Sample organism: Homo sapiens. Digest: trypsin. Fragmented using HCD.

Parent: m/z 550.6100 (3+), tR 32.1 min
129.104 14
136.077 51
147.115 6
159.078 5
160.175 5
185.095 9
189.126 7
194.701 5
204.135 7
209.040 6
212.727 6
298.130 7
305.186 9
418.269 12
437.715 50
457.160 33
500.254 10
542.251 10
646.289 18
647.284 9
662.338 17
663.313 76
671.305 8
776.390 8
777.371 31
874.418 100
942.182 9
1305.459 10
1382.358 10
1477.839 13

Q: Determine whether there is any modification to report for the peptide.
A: No.

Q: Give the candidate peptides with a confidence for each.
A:
* KQENYIPDEDLTGK: confident, 99%

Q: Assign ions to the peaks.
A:
  129.104 y1-H2O
  136.077 immonium Y
  147.115 y1
  159.078 internal TG
  185.095 b3-NH3^2
  204.135 y2
  305.186 y3
  418.269 y4
  437.715 y8^2
  457.160 internal PDED
  500.254 b4
  646.289 b5-NH3
  662.338 y6
  663.313 b5
  776.390 b6
  777.371 y7
  874.418 y8